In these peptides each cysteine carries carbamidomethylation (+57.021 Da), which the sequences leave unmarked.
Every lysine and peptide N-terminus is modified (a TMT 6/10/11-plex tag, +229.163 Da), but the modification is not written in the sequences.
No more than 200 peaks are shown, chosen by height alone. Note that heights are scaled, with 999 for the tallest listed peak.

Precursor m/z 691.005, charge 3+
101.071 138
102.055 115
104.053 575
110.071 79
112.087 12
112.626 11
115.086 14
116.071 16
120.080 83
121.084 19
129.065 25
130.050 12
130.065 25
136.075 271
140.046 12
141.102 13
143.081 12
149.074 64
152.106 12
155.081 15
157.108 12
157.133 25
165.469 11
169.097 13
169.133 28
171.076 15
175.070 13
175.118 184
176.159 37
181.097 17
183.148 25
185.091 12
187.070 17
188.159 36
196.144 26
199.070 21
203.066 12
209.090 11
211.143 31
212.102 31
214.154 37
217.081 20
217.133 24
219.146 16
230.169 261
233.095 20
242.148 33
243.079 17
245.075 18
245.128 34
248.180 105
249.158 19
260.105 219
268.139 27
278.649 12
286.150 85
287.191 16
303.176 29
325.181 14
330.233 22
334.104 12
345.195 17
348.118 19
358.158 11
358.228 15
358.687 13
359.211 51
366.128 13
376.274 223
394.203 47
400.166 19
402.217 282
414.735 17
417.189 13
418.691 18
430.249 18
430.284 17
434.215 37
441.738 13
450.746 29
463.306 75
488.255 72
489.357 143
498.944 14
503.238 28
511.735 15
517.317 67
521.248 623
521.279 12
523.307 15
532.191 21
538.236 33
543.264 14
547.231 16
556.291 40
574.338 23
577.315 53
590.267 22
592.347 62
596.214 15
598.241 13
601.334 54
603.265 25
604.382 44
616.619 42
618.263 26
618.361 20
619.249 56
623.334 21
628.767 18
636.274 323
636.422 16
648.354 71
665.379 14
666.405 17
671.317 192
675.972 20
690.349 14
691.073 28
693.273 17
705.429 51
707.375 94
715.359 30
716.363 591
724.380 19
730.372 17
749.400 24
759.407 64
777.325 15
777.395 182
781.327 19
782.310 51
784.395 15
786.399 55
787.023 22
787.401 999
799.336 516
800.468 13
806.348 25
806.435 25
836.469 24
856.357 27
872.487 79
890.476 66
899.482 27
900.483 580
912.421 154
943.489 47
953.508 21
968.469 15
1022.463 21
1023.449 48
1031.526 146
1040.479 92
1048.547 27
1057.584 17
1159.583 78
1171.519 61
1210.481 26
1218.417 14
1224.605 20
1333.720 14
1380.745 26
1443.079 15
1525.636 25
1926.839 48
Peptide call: EELDAIMQIYN[Deamidated]SMQR (99%)
Explained intensity: 63%
Taxon: Nematostella vectensis
Measured neutral mass: 2069.993 Da
Residues the ladder does not order: none
Ion assignments: 175.118 (y1); 303.176 (y2); 434.215 (y3); 521.248 (y4); 636.274 (y5); 799.336 (y6); 912.421 (y7); 1040.479 (y8); 1171.519 (y9); 359.211 (b1); 488.255 (b2); 601.334 (b3); 716.363 (b4); 787.401 (b5); 900.483 (b6); 1031.526 (b7); 1159.583 (b8); 157.108 (y1-H2O); 286.150 (y2-NH3); 417.189 (y3-NH3); 503.238 (y4-H2O); 618.263 (y5-H2O); 619.249 (y5-NH3); 781.327 (y6-H2O); 782.310 (y6-NH3); 1022.463 (y8-H2O); 1023.449 (y8-NH3); 511.735 (y8-H2O++); 759.407 (a5); 872.487 (a6); 175.070 (internal-N[Deamidated]S-CO); 187.070 (internal-DA); 203.066 (internal-N[Deamidated]S); 214.154 (internal-QI-CO); 242.148 (internal-QI); 260.105 (internal-MQ); 334.104 (internal-N[Deamidated]SM); 348.118 (internal-YN[Deamidated]S-H2O); 358.158 (internal-ELD); 366.128 (internal-YN[Deamidated]S); 101.071 (immonium Q); 102.055 (immonium E); 104.053 (immonium M); 112.087 (immonium R-NH3); 136.075 (immonium Y); 230.169 (whole tag)

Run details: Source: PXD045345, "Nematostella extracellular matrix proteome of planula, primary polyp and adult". Sample from Nematostella vectensis. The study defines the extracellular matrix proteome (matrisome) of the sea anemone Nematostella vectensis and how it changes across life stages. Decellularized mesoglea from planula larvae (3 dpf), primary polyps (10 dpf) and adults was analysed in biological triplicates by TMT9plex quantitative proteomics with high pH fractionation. Recorded for this sample: material: decellularized mesoglea (extracellular matrix). The digest was prepared with trypsin. What were the spectra measured on? Q Exactive.